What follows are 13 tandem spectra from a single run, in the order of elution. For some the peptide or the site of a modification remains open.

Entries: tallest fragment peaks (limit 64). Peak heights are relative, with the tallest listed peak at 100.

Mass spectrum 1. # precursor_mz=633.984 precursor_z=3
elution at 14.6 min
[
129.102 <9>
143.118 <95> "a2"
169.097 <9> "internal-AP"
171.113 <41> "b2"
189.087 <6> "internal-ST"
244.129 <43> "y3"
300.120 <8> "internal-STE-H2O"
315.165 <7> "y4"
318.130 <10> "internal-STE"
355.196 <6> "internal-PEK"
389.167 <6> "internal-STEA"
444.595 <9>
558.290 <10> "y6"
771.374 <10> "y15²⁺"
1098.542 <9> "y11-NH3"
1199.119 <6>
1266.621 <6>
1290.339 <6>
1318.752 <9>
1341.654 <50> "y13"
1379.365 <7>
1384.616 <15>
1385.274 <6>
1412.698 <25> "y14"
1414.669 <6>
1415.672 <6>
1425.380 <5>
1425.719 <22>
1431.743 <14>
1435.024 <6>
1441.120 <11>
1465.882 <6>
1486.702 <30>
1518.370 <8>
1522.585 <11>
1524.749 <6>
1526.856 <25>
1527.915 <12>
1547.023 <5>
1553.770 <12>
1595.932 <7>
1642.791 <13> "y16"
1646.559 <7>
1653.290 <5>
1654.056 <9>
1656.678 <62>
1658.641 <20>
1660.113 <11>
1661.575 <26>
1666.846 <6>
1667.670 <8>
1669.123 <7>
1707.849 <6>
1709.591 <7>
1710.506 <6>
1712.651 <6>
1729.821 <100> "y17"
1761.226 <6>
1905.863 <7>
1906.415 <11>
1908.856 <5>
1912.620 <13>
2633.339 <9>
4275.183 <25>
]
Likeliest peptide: AVSTEAPEKQSDVKDAPAG
Probability correct: 90%
Chemical formula: C79H130N22O32
Theoretical neutral mass: 1898.9222 Da
Source protein: Secreted protein (perm-2, O44145)
Protein positions: 20-38
Species: Caenorhabditis elegans

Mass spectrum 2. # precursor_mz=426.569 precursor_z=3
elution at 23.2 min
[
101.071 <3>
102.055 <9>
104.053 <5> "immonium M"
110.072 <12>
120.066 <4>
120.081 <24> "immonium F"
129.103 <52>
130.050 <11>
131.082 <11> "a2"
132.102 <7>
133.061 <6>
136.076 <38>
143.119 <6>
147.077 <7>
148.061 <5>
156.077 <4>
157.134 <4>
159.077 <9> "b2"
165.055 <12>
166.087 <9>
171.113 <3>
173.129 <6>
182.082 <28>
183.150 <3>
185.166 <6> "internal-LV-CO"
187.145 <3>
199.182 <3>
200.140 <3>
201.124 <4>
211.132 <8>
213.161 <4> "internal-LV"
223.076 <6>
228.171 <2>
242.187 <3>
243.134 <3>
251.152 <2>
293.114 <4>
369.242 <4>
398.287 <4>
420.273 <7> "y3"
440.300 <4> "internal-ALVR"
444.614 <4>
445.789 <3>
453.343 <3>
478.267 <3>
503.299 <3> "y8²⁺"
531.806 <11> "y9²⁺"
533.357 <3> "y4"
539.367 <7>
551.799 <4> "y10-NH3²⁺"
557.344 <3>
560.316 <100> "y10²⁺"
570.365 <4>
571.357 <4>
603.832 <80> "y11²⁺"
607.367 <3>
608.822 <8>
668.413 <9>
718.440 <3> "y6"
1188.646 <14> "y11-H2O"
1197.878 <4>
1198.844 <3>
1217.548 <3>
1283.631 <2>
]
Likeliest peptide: ASGGMRNALVRF-(-0.98)
Probability correct: 99%
Chemical formula: C54H92N20O14S
Theoretical neutral mass: 1276.6823 Da
Source protein: FMRFamide-like neuropeptides 11 (flp-11, Q21156)
Protein positions: 43-54
Species: Caenorhabditis elegans

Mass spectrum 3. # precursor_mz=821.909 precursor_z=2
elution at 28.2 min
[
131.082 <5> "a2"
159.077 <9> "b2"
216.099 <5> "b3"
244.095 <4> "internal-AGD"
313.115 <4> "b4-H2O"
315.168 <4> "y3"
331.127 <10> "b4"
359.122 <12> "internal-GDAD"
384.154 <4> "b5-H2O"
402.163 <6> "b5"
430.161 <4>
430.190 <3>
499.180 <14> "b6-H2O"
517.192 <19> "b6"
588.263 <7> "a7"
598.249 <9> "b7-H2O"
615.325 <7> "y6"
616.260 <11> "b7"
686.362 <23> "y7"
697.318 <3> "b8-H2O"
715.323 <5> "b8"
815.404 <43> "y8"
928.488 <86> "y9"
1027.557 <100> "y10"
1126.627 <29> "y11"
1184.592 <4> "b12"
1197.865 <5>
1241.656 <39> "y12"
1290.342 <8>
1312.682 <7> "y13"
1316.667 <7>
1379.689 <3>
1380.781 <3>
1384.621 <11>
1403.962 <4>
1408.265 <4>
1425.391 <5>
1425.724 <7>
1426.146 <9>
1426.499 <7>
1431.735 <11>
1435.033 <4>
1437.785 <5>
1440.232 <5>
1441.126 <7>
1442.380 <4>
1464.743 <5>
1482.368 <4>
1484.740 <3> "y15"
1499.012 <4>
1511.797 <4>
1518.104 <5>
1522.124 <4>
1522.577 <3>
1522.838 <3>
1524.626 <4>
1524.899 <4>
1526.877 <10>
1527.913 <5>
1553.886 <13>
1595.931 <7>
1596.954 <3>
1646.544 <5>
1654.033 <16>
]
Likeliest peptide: SAGDADVVIEARSGPQA
Probability correct: 99%
Chemical formula: C67H111N21O27
Theoretical neutral mass: 1641.7958 Da
Source protein: Neuropeptide-Like Protein (nlp-20, Q94233)
Protein positions: 55-71
Species: Caenorhabditis elegans

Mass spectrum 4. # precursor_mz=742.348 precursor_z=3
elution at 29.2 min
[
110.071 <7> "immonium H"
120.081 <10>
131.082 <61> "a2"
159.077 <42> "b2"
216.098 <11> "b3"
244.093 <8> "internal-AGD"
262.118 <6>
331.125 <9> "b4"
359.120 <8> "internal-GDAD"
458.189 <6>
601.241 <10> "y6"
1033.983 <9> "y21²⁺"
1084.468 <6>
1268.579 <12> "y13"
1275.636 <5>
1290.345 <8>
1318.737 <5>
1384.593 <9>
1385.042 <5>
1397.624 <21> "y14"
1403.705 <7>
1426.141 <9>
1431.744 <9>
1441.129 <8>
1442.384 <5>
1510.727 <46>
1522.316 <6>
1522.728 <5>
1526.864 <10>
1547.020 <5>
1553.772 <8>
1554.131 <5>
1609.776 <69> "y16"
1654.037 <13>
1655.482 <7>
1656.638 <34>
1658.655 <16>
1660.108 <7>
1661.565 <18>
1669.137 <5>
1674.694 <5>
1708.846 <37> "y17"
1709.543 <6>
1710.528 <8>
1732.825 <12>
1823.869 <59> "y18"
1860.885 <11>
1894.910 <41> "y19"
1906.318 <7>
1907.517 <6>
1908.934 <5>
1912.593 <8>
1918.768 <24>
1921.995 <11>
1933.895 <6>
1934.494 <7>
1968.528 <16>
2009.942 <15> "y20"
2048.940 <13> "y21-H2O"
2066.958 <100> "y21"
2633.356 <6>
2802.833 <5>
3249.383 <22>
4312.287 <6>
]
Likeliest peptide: SAGDADVVIEARSGPQAHEGAGM
Probability correct: 99%
Chemical formula: C90H145N29O35S
Theoretical neutral mass: 2224.0179 Da
Source protein: Neuropeptide-Like Protein (nlp-20, Q94233)
Protein positions: 55-77
Species: Caenorhabditis elegans

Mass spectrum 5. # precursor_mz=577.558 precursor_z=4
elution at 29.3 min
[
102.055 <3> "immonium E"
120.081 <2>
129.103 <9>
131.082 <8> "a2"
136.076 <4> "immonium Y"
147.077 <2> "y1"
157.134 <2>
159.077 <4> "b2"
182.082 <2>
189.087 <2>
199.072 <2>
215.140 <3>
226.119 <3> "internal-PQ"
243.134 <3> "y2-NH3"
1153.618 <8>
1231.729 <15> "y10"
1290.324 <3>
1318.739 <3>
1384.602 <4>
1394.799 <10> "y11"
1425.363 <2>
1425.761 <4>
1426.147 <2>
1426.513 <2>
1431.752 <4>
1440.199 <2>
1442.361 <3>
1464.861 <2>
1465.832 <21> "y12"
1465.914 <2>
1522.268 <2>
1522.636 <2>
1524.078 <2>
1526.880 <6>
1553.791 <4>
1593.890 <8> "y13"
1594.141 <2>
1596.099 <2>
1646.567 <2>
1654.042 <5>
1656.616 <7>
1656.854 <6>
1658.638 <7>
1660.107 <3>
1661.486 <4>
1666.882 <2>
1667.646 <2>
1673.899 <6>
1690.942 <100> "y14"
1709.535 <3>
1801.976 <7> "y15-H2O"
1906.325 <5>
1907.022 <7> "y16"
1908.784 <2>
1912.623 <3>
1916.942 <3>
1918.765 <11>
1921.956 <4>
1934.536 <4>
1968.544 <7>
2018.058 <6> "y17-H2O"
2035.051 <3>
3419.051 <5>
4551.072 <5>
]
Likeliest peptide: SAIESEPQAYPKSYRAIRIQ
Probability correct: 90%
Chemical formula: C102H163N29O32
Theoretical neutral mass: 2306.2019 Da
Source protein: Neuropeptide-like protein 7 (nlp-7, Q19569)
Protein positions: 44-63
Species: Caenorhabditis elegans

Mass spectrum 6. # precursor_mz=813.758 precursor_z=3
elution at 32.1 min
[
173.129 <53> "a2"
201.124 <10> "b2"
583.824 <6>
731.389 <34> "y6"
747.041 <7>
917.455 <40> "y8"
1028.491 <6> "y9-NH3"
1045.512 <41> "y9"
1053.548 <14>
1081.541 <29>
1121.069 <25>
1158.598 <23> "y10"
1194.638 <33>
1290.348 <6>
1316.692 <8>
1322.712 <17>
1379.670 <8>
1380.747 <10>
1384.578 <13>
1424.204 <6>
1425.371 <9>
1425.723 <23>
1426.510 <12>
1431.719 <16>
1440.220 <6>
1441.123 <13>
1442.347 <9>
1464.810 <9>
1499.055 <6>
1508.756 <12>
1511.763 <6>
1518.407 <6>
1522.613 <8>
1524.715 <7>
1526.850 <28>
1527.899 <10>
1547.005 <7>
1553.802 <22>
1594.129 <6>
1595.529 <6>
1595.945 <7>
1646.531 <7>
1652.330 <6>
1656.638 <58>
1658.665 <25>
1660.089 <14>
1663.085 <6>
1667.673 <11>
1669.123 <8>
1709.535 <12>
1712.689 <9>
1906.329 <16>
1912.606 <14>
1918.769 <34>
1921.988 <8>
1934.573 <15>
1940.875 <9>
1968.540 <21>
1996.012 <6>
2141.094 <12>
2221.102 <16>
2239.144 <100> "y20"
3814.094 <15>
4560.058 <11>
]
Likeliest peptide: SIPSSAHKVNPYLQGEPLRSMQ
Probability correct: 60%
Could also be: something unlisted (prob. 40%)

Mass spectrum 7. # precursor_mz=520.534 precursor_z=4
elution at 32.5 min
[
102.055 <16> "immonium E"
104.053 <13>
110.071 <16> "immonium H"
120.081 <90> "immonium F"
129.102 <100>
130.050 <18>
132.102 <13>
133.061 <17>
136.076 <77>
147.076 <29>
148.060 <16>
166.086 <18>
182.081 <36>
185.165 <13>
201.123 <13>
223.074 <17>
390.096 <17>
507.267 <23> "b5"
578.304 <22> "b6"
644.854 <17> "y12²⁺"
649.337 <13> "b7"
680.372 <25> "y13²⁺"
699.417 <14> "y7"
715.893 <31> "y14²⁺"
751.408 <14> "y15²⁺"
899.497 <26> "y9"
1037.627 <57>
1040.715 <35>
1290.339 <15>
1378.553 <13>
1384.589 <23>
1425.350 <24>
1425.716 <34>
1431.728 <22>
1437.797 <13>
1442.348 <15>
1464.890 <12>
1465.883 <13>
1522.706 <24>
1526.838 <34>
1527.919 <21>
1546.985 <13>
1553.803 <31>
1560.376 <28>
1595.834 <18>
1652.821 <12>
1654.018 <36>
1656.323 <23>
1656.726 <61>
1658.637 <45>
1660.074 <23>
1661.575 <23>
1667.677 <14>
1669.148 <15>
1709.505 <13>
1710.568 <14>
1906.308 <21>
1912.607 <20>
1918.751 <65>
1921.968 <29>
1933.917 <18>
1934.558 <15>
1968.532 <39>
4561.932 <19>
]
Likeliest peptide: HLGAQAAAANFKAEGPLSRAV
Probability correct: 90%
Chemical formula: C91H147N29O27
Theoretical neutral mass: 2078.1021 Da
Source protein: Uncharacterized protein (daf-28, Q9NEK7)
Protein positions: 19-39
Species: Caenorhabditis elegans

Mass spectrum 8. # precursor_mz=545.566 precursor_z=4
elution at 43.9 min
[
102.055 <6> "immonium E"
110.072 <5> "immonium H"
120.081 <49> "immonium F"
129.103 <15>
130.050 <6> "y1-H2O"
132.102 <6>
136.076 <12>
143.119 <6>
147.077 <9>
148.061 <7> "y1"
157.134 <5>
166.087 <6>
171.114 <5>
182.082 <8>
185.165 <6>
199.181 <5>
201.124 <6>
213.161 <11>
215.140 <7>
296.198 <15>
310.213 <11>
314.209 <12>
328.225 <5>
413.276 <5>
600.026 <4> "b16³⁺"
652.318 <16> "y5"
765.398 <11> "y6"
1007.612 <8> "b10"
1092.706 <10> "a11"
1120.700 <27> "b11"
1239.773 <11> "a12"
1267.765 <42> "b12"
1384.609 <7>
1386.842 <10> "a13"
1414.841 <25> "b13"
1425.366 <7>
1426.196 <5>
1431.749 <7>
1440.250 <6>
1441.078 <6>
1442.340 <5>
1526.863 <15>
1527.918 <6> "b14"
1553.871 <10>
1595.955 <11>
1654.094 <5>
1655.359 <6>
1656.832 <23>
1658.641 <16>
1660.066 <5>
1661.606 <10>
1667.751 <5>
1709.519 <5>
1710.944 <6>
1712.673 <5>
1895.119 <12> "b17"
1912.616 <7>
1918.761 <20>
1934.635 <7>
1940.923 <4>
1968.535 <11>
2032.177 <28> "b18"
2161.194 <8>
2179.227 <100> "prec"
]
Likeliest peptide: AAVRLRPVGSLFFLNRPHE
Probability correct: 90%
Chemical formula: C100H159N31O24
Theoretical neutral mass: 2178.2174 Da
Source protein: Neuropeptide-Like Protein (nlp-15, G5EGN6)
Protein positions: 27-45
Species: Caenorhabditis elegans

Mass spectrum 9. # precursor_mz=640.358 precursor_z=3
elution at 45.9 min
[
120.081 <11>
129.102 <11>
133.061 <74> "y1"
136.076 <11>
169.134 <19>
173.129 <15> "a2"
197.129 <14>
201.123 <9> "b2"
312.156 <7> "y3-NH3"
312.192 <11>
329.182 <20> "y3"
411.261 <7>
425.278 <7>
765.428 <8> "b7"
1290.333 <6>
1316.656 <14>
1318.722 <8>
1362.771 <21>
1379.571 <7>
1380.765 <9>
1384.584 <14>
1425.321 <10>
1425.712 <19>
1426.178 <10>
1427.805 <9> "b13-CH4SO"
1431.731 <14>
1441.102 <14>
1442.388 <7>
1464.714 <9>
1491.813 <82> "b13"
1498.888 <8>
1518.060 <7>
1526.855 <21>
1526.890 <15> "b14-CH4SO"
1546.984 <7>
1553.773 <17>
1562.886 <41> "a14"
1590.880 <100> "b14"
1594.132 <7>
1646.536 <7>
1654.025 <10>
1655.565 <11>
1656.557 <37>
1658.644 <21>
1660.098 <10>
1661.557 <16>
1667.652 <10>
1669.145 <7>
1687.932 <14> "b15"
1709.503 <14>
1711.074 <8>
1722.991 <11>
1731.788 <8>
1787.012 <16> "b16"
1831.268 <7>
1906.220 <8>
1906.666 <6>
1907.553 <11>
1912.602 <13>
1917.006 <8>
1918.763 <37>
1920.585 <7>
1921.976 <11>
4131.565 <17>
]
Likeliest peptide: SLSLHNILVRPM(+15.99)NVPVN
Probability correct: 85%
Could also be: something unlisted (prob. 15%)
Chemical formula: C84H143N25O24S
Theoretical neutral mass: 1918.0459 Da
Source protein: Neuropeptide-Like Protein (nssp-89, A0A2K5AU03)
Protein positions: 117-133
Species: Caenorhabditis elegans

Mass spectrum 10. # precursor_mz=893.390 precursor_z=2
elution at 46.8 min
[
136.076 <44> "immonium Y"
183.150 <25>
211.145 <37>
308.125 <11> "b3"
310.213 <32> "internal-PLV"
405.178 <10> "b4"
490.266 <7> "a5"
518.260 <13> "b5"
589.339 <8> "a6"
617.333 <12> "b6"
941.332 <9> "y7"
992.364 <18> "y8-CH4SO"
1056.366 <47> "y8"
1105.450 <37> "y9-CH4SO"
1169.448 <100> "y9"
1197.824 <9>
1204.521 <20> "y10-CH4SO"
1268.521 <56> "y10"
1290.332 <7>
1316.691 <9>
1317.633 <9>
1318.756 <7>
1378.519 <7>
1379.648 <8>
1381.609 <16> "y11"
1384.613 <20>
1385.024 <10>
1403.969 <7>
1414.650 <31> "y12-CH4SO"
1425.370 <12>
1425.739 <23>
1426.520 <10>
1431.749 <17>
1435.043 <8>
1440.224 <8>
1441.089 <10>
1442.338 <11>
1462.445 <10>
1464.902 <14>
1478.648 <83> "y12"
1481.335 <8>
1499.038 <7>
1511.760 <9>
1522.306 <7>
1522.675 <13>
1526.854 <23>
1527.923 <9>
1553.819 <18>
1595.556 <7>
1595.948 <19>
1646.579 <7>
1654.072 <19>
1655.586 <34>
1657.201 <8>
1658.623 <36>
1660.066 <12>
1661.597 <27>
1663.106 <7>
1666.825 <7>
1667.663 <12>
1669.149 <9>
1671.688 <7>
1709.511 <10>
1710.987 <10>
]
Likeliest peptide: SGYPLVIDDEEM(+15.99)RMD
Probability correct: 60%
Could also be: SGYPLVIDDEEMRM(+15.99)D (prob. 30%)
The doubt is over which residue is modified.
Source protein: FMRFamide-like neuropeptides 9 (flp-9, Q18502)
Protein positions: 76-90
Species: Caenorhabditis elegans

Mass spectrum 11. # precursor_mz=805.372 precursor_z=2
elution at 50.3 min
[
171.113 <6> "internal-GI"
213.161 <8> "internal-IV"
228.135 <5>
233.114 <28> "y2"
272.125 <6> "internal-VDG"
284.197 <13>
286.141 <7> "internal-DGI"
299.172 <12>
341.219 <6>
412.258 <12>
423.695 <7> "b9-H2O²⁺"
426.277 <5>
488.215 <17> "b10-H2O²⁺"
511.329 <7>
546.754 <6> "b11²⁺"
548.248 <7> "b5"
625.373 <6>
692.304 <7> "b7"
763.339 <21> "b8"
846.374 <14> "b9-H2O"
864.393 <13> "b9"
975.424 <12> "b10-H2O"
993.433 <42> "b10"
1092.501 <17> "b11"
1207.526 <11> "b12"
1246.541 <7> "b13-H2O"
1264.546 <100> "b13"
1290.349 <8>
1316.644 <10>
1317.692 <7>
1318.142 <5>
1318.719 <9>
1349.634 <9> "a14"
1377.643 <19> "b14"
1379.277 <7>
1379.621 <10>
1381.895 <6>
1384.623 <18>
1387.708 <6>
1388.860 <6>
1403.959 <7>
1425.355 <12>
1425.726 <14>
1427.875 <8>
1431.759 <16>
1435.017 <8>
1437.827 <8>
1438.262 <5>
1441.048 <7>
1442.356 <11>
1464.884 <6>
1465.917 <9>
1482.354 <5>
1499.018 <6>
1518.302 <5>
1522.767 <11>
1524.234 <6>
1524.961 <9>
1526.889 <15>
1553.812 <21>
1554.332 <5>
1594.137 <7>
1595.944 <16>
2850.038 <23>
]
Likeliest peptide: (-17.03)-QLHADSGATEVDGIVD
Probability correct: 99%
Chemical formula: C67H104N18O28
Theoretical neutral mass: 1608.7267 Da
Source protein: Neuropeptide-Like Protein (nlp-18, O62211)
Protein positions: 22-37
Species: Caenorhabditis elegans

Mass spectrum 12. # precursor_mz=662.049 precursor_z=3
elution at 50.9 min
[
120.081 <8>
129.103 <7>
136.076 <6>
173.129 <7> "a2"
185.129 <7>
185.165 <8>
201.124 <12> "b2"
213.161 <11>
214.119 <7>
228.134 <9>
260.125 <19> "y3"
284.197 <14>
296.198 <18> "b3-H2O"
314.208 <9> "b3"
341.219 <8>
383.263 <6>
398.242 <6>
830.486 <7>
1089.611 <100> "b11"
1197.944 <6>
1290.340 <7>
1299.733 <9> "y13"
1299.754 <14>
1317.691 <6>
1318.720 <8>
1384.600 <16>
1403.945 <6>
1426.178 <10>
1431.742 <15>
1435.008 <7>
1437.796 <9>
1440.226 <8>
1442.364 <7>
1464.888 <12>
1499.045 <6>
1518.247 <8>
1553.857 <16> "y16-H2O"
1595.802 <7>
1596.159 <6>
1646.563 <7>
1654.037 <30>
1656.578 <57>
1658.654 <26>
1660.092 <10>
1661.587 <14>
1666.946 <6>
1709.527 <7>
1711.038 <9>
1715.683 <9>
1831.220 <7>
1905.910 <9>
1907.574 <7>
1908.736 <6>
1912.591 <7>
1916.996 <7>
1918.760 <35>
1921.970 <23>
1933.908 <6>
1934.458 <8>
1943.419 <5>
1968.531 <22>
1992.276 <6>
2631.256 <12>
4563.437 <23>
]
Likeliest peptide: ISLVNGTPLPPLSHVKAPGS
Probability correct: 90%
Chemical formula: C90H150N24O26
Theoretical neutral mass: 1983.1153 Da
Source protein: KASH (Klarsicht/ANC-1/Syne Homology) Domain Protein (kdp-1, Q95PZ1)
Protein positions: 126-145
Species: Caenorhabditis elegans

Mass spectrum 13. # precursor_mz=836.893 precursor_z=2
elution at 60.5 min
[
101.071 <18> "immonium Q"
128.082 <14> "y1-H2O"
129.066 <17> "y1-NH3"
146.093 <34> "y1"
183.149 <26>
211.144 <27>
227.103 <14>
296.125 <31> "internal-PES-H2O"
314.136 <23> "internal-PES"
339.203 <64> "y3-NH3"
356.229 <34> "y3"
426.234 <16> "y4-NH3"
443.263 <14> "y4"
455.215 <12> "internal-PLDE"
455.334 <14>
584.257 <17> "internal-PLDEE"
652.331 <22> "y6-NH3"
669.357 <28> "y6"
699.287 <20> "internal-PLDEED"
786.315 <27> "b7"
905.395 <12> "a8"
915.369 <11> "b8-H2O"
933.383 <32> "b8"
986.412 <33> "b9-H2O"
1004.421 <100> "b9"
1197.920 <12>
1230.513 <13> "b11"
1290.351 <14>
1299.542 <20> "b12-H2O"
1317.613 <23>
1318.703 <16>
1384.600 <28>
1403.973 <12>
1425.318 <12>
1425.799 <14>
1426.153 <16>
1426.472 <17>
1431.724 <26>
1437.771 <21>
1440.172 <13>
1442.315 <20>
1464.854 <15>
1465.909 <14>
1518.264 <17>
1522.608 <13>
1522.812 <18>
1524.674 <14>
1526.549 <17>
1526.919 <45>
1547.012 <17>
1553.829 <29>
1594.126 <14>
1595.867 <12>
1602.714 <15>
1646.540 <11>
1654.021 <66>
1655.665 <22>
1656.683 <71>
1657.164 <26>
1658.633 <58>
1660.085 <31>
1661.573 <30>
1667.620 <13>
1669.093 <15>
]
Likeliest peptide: SPLDEEDFAPESPLQ-(-0.98)
Probability correct: 90%
Chemical formula: C73H109N17O28
Theoretical neutral mass: 1671.7628 Da
Source protein: FMRFamide-like neuropeptides 11 (flp-11, Q21156)
Protein positions: 58-72
Species: Caenorhabditis elegans

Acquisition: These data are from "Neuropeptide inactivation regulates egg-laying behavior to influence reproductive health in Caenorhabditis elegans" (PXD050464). Biological source: Caenorhabditis elegans. Sample conditions: material: whole worms (adult hermaphrodites); time: day 2 adult; extract: acidified methanol, hexane delipidated, size-exclusion >700 Da, C18 desalted (endogenous peptides). The peptides were measured without protease digestion. MS/MS acquired on Q Exactive.